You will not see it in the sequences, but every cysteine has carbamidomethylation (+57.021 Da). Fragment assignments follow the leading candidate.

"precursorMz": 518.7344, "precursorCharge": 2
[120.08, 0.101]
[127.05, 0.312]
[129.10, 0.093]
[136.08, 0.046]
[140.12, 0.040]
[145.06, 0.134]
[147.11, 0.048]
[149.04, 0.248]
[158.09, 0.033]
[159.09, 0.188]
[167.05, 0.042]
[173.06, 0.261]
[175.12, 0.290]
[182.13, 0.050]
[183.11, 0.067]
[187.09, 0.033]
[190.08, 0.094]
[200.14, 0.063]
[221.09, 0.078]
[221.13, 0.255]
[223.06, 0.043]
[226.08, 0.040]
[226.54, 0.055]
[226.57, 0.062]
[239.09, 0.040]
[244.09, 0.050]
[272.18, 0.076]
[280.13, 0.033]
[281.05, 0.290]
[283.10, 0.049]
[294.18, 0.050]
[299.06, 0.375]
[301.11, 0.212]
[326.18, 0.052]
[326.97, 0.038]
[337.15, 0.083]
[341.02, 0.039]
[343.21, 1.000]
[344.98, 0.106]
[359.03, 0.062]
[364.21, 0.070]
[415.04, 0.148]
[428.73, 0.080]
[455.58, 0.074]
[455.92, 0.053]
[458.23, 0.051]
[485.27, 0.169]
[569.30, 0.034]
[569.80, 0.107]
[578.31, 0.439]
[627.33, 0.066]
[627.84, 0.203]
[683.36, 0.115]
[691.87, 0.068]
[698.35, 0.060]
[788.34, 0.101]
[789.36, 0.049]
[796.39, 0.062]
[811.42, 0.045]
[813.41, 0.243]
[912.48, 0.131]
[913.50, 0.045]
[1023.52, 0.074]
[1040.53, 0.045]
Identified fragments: 147.11 y1+ +K; 294.18 y2+ +F; 788.34 y6+; 129.10 y1-H2O+; 221.13 a2+; 120.08 F immonium; 136.08 Y immonium
Likeliest peptide: TFDESYFK (90%)
Chemical formula: C49H65N9O16; Mass error: -0.7 ppm; Backbone bonds with an ion: 3 of 7; Neutral mass: 1035.454 Da

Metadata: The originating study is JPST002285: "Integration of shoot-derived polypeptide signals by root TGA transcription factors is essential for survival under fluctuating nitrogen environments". Sampled organism(s): Arabidopsis thaliana. Digested with trypsin. Mass spectrometer: Orbitrap Exploris 480. Fragmentation method: HCD.